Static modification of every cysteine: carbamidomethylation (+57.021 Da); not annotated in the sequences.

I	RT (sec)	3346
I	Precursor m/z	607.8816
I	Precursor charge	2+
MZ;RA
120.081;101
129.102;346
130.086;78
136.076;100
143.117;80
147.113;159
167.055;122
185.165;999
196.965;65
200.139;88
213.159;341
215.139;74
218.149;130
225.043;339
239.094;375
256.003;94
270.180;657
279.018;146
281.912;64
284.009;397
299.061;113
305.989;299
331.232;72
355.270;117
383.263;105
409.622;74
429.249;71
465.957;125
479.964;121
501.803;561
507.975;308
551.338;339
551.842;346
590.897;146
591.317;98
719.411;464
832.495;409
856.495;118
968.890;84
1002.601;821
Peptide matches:
1. IVGLIKEMIAK - high, 99%
Mods: none
Theoretical neutral mass: 1213.7468 Da
Precursor error: +1.5 ppm
Residues the ladder does not order: E7-M8
Fragment matches: a2 at 185.165 | y9 at 1002.601 | b3 at 270.180 | y9^2+ at 501.803 | y6 at 719.411 | y7 at 832.495 | y1-H2O at 129.102 | y10^2+ isotope at 551.842 | b2 at 213.159 | y10^2+ at 551.338 | y1 at 147.113 | y2 at 218.149 | a4 at 355.270 | b4 at 383.263 | y5 at 591.317 | y2-H2O at 200.139 | y1-NH3 at 130.086 | y3 at 331.232

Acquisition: Organism: Homo sapiens. The technique used to fragment the peptides was HCD.